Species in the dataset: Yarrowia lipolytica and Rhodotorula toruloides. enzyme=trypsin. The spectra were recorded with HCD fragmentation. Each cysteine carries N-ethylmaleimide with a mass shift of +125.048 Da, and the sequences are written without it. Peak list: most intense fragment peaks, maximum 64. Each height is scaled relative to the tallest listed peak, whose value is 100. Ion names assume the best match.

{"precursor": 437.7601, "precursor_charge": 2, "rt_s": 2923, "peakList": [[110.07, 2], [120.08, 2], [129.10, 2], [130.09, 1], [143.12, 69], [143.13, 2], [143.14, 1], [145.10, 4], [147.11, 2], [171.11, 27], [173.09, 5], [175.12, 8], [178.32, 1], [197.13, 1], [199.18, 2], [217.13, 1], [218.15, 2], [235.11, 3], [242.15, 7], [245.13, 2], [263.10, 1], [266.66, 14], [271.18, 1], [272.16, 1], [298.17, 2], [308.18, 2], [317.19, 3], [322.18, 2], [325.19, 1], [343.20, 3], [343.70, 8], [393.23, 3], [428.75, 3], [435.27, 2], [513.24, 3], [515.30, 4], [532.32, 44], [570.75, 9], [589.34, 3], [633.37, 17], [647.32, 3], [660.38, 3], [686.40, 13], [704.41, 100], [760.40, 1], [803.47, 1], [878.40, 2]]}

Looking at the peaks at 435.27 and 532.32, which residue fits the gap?
The residue matching the gap of 97.05 is proline (P), residue mass 97.05.

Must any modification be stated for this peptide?
No modifications to list.

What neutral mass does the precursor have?
The m/z less the proton mass (1.00728), all multiplied by 2, is 873.506 Da.

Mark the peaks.
y1 (175.12); y3 (435.27); y4 (532.32); y4++ (266.66); y5 (633.37); y5++ (317.19); y6 (704.41); y7 (803.47); b2 (171.11); b3 (242.15); b4 (343.20); y2-NH3 (271.18); y4-NH3 (515.30); y5-H2O++ (308.18); y6-H2O (686.40); y6-H2O++ (343.70); y7-H2O++ (393.23); b4-H2O (325.19); a2 (143.12); parent-H2O++ (428.75); AT-CO internal (145.10); AT internal (173.09); PF-CO internal (217.13); PF internal (245.13); VAT internal (272.16); F immonium (120.08)

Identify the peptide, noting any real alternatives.
AVATPFIR (firm)